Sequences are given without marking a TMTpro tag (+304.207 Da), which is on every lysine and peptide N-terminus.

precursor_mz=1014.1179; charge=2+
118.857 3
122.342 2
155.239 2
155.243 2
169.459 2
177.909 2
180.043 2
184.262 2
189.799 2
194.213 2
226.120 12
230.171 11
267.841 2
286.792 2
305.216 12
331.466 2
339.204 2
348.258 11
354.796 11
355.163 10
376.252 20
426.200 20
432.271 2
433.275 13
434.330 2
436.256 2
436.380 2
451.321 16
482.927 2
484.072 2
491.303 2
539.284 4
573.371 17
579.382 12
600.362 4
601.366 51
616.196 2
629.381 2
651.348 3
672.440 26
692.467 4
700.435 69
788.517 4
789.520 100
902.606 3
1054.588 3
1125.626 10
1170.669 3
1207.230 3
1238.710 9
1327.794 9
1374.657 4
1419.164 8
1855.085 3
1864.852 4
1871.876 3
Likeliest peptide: AGPAVPQEAIPLQK [very high]
Modifications: only the fixed ones
Molecular formula: C80[13C]14H157N19[15N]4O25
Mass error: +6.9 ppm
Matched intensity: 80%
Neutral mass: 2026.221 Da
Order not fixed by the main ion series: P3-A4, P6-E8
Peak labels: {"226.120": "PQ internal", "305.216": "cleaved tag", "339.204": "PLQ internal", "348.258": "a1", "355.163": "PQE internal", "376.252": "b1", "426.200": "PQEA internal", "433.275": "b2", "451.321": "y1", "539.284": "PQEAI internal", "573.371": "a4", "579.382": "y2", "601.366": "b4", "672.440": "a5", "692.467": "y3", "700.435": "b5", "789.520": "y4", "902.606": "y5", "1054.588": "b8", "1125.626": "b9", "1238.710": "b10", "1327.794": "y9"}

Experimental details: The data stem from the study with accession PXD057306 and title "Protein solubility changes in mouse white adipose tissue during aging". The material is from Mus musculus. Experimental condition: run type: fraction series; material: white adipose tissue; fraction: basic pH reverse phase fraction 34. The digestion used trypsin. Note that the data were acquired on Q Exactive HF with HCD fragmentation.